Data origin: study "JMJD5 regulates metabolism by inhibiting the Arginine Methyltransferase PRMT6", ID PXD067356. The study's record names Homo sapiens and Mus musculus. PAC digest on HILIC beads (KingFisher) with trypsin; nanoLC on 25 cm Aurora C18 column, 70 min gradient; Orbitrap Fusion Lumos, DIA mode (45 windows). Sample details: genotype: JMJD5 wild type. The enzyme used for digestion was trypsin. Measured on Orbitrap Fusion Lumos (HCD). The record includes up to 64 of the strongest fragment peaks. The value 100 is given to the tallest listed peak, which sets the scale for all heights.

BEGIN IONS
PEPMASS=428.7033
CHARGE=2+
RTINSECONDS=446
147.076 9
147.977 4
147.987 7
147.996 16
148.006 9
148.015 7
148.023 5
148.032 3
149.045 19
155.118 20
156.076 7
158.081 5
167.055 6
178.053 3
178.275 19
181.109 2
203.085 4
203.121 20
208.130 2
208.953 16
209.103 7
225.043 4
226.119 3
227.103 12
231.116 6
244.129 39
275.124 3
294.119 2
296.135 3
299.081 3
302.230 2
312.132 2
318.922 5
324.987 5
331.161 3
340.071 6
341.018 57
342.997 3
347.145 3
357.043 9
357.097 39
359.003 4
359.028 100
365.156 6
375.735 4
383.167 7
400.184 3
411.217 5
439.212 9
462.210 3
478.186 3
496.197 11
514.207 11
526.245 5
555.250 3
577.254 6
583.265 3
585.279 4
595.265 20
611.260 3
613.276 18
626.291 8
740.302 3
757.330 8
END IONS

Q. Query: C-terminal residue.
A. Q (glutamine).

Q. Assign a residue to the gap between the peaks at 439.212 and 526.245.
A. Taking the difference yields 87.033, in agreement with serine (S), residue mass 87.032.

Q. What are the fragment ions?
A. 147.076 is y1 +Q, 244.129 is y2 +P, 331.161 is y3 +S, 555.250 is y5 +HS, 626.291 is y6 +A, 757.330 is y7 +M, 231.116 is b2 +VM, 439.212 is b4 +AH, 526.245 is b5 +S, 613.276 is b6 +S, 226.119 is y2-18, 227.103 is y2-17, 400.184 is y4-18, 740.302 is y7-17, 595.265 is b6-18, 203.121 is a2, 411.217 is a4, 585.279 is a6, 294.119 is int. HSS-18, 296.135 is int. AHS, 312.132 is int. HSS, 383.167 is int. AHSS

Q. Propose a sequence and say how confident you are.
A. VMAHSSPQ - high

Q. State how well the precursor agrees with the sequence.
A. Calculated m/z 428.7027 implies an error of +1.4 ppm.

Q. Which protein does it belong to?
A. RNA-binding protein 25 (RBM25, P49756, Homo sapiens), residues 798 to 805 (not unique: other genes encoding it, 1).

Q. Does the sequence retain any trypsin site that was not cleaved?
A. No.

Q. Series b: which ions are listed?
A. b2, b4, b5 and b6.